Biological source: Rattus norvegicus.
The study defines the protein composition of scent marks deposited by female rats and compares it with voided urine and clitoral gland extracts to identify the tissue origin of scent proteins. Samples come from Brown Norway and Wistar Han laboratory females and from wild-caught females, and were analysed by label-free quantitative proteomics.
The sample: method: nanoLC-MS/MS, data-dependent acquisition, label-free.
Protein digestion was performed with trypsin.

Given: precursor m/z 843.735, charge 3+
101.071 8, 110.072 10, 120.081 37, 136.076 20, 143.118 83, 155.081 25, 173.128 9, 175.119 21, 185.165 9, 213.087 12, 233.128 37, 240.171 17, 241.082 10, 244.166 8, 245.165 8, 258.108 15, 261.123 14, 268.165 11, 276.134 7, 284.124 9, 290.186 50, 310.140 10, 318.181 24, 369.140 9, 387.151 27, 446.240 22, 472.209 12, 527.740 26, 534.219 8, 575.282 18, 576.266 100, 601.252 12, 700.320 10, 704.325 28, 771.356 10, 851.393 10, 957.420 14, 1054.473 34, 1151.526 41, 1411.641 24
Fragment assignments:
175.12: y1 +R
472.21: y3 +C[+57.0215]H
601.25: y4 +E
700.32: y5 +V
771.36: y6 +A
957.42: y8 +DA
1054.47: y9 +P
527.74: y9^2
1151.53: y10 +P
576.27: y10^2
1411.64: y12 +PY
318.18: b2 +[+57.0215]-LF
446.24: b3 +Q
575.28: b4 +E
704.33: b5 +E
851.39: b6 +F
143.12: a1
290.19: a2
155.08: int. PG
213.09: int. PD
233.13: int. PY-CO
258.11: int. QE
261.12: int. PY
268.17: int. PGI
276.13: int. FQ
284.12: int. PDA
310.14: int. PPD
369.14: int. QEE-H2O
387.15: int. QEE
534.22: int. FQEE
101.07: immonium Q
110.07: immonium H
120.08: immonium F
136.08: immonium Y
Call: [+57.0215]-LFQEEFPGIPYPPDAAVEC[+57.0215]HR
Certainty: 0.75
Also possible: something else 0.25
Measured neutral mass: 2528.183 Da